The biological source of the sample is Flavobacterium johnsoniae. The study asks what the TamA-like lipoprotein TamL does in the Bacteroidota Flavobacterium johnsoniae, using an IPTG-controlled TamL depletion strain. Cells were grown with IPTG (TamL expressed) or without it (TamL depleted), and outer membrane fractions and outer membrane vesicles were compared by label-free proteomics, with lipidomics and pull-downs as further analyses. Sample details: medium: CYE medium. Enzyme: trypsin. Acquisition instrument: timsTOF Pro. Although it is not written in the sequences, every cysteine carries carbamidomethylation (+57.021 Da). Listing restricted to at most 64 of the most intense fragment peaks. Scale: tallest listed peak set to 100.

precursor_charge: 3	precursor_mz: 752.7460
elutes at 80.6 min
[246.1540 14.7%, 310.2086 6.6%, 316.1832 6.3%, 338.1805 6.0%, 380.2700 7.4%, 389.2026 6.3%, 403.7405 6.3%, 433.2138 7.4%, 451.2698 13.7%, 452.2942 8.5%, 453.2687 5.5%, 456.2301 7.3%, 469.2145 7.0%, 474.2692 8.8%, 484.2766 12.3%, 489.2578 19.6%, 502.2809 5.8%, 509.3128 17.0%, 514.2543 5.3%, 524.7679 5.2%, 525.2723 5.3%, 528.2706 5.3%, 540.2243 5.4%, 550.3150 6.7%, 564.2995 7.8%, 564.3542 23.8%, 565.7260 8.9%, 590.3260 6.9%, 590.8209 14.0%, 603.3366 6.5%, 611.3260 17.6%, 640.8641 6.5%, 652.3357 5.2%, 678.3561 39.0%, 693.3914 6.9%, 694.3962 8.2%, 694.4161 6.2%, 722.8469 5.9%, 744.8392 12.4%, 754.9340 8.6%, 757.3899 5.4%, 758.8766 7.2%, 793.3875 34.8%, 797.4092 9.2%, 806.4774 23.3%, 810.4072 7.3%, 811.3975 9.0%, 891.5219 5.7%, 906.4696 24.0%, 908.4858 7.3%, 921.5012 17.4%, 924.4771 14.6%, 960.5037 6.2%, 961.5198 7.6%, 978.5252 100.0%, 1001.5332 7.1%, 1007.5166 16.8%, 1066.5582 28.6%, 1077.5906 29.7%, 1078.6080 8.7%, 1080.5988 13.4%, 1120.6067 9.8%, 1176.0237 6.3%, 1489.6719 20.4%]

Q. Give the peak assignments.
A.
338.18 y2
451.27 y3
564.35 y4
693.39 y5
806.48 y6
403.74 y6^2
921.50 y7
978.53 y8
1077.59 y9
452.29 b5
509.31 b6
908.49 b10
1066.56 b12
960.50 y8-H2O

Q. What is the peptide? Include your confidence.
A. VGVPVGGVNESAIVGDIEILYR - 99%